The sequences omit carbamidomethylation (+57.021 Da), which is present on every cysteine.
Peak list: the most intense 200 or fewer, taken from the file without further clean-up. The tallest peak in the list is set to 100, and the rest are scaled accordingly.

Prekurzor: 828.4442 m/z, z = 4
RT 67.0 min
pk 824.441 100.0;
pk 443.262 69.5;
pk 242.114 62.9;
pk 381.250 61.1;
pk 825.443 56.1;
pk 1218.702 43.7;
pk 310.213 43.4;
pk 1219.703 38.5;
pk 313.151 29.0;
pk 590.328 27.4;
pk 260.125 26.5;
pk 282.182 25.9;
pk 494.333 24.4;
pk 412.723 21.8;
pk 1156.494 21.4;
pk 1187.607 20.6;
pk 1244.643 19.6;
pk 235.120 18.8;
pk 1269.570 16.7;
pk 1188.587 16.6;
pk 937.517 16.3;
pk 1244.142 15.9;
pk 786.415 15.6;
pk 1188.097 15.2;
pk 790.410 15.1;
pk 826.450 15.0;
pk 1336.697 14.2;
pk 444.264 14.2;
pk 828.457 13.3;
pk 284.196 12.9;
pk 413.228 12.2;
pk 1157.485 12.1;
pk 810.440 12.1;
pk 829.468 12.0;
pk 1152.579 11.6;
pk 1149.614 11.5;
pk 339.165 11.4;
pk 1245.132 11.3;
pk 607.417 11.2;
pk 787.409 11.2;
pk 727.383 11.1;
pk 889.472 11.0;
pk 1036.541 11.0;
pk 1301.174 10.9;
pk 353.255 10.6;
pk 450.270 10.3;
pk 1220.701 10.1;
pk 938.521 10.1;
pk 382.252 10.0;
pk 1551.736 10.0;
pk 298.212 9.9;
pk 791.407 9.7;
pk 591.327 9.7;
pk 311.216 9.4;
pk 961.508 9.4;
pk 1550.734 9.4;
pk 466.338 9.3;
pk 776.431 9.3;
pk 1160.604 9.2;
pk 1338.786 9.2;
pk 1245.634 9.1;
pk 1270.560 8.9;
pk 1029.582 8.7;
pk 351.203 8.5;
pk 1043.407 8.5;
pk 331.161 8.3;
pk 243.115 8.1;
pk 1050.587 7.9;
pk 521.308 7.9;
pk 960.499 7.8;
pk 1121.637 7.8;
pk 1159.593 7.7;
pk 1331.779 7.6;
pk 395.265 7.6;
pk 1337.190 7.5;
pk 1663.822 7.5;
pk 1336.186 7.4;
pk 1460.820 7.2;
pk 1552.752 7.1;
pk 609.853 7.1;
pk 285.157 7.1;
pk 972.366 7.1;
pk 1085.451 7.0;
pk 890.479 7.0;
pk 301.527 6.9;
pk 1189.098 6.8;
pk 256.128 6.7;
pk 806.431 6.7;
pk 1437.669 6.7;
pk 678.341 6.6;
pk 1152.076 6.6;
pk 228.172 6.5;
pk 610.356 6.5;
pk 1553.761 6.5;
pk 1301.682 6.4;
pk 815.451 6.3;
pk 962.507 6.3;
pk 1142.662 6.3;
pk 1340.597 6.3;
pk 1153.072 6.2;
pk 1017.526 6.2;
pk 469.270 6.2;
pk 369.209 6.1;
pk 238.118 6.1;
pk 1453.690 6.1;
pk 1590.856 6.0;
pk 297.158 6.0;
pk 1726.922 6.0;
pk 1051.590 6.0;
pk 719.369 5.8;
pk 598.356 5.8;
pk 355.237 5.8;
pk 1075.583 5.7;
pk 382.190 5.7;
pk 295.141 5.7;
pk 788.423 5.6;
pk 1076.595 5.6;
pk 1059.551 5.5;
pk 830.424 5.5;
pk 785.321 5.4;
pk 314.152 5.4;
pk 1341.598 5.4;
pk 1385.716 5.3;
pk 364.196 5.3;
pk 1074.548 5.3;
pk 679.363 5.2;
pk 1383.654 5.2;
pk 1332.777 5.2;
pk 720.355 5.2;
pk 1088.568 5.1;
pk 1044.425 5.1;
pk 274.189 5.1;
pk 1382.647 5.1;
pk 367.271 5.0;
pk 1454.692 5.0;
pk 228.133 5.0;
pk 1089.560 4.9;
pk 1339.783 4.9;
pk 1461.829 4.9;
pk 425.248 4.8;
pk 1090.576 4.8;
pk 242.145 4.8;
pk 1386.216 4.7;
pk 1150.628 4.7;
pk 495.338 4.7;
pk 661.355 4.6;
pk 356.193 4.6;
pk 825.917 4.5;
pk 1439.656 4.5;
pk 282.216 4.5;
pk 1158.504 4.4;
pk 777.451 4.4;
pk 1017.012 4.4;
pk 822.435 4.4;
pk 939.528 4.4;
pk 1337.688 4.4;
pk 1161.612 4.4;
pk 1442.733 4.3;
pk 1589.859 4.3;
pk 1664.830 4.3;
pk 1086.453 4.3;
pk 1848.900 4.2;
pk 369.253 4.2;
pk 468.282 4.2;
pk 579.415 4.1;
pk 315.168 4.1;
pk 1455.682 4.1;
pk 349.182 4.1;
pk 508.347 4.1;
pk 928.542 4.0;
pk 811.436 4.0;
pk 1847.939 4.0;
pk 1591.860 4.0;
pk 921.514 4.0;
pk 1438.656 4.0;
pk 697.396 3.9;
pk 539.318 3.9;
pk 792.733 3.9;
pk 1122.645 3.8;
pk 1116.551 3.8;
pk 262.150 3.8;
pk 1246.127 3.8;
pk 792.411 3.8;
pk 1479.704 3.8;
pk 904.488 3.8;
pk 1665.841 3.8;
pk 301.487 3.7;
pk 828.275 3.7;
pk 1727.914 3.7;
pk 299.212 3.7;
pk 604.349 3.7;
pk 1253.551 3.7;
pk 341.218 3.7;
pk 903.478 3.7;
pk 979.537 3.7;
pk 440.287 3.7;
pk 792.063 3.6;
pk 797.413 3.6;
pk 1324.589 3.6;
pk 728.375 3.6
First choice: TASAPLVAILAADNEFHEELPALLPHFPQAK
Chance of being right: 99%
Modifications: none | Formula: C153H236N38O44 | Mass error: +2.4 ppm | Observed mass: 3309.748 Da
Ions assigned:
* 824.441 = y(7)
* 443.262 = y(4)
* 242.114 = b(3)-H2O
* 381.250 = int APLV
* 825.443 = y(7) iso1
* 1218.702 = y(11)
* 310.213 = int PLV
* 1219.703 = y(11) iso1
* 313.151 = b(4)-H2O
* 590.328 = y(5)
* 260.125 = b(3)
* 282.182 = int APL
* 494.333 = int PLVAI
* 412.723 = y(7)++
* 1187.607 = b(23)++
* 1244.643 = b(24)++ iso1
* 235.120 = int PH
* 937.517 = y(8)
* 1244.142 = b(24)++
* 786.415 = y(14)-H2O++
* 826.450 = y(7) iso2
* 1336.697 = y(24)++ iso1
* 444.264 = y(4) iso1
* 284.196 = int LVA
* 413.228 = y(7)++ iso1
* 1152.579 = y(20)++ iso1
* 607.417 = int PLVAIL
* 727.383 = y(6)
* 1220.701 = y(11) iso2
* 938.521 = y(8) iso1
* 382.252 = int APLV iso1
* 298.212 = int AIL
* 591.327 = y(5) iso1
* 311.216 = int PLV iso1
* 331.161 = b(4)
* 243.115 = b(3)-H2O iso1
* 1050.587 = y(9)
* 1121.637 = y(10)
* 1331.779 = y(12)
* 395.265 = int LPAL
* 1337.190 = y(24)++ iso2
* 1336.186 = y(24)++
* 1460.820 = y(13)
* 609.853 = y(11)++
* 256.128 = int SAP
* 1152.076 = y(20)++
* 610.356 = y(11)++ iso1
* 1153.072 = y(20)++ iso2
* 469.270 = y(8)++
* 238.118 = int SAP-H2O
* 1590.856 = y(14) iso1
* 1726.922 = y(15)
* 1051.590 = y(9) iso1
* 314.152 = b(4)-H2O iso1
* 1385.716 = y(25)++
* 364.196 = y(6)++
* 1332.777 = y(12) iso1
* 1461.829 = y(13) iso1
* 425.248 = y(4)-H2O
* 1386.216 = y(25)++ iso1
* 495.338 = int PLVAI iso1
* 939.528 = y(8) iso2
* 1337.688 = y(24)++ iso3
* 1589.859 = y(14)
* 1591.860 = y(14) iso2
* 1122.645 = y(10) iso1
* 1116.551 = y(19)++
* 1727.914 = y(15) iso1
* 299.212 = int AIL iso1
* 792.063 = y(21)+++

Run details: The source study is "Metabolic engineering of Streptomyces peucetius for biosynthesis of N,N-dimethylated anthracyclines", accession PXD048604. The sample was obtained from Streptomyces peucetius subsp. caesius. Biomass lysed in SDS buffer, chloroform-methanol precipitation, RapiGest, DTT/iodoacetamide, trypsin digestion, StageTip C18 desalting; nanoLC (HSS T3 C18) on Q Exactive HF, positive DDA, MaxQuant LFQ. Digestion protease: trypsin. Recorded with HCD fragmentation (instrument: Q Exactive HF).